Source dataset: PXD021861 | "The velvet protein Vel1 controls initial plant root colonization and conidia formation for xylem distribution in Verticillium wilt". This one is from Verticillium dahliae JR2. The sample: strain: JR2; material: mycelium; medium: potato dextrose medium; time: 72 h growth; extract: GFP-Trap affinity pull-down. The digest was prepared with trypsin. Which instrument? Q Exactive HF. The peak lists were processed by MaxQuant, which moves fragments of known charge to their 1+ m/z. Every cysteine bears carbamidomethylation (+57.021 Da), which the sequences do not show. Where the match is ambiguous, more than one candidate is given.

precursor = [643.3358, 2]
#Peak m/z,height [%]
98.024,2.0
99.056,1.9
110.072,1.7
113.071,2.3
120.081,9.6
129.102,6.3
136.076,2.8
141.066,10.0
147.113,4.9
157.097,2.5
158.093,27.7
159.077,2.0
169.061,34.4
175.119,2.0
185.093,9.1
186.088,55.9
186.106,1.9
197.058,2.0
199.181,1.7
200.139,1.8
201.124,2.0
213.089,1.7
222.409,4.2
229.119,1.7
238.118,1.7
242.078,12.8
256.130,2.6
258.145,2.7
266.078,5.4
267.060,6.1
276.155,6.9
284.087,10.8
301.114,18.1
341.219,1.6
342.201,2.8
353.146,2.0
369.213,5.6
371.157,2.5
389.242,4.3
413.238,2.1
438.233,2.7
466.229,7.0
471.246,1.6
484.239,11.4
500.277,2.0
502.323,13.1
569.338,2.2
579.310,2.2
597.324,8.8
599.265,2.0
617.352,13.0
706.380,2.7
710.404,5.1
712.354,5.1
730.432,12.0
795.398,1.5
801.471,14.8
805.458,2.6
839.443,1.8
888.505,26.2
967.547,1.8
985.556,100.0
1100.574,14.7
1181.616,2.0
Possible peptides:
1) NADPSAIDLLEK (confident)
Modified residues: none | Elemental formula: C55H92N14O21 | Theoretical neutral mass: 1284.6561 Da | Precursor error: +0.7 ppm | Bond coverage: 10 of 11 | Protein match: Mitogen-activated protein kinase (BJF96_g158, A0A2J8FKF6) | Organism: Verticillium dahliae | Precursor neutral mass: 1284.657 Da | Stretches of unproven order: N1-A2
Peaks accounted for: {"y1-H2O": 129.10, "int. SA-H2O": 141.07, "y1": 147.11, "int. PS-CO": 157.10, "a2": 158.09, "int. SA": 159.08, "b2-NH3": 169.06, "int. PS": 185.09, "b2": 186.09, "int. ID-CO": 201.12, "int. DP": 213.09, "int. ID": 229.12, "int. PSA-H2O": 238.12, "int. PSA": 256.13, "y2-H2O": 258.15, "y2": 276.16, "b3-NH3": 284.09, "b3": 301.11, "int. IDL": 342.20, "int. PSAI": 369.21, "int. ADPS": 371.16, "y3": 389.24, "int. AIDL": 413.24, "int. DLLE": 471.25, "int. PSAID": 484.24, "y4": 502.32, "int. PSAIDL": 597.32, "y5": 617.35, "y6": 730.43, "y7": 801.47, "y8": 888.51, "y9-H2O": 967.55, "y9": 985.56, "y10": 1100.57}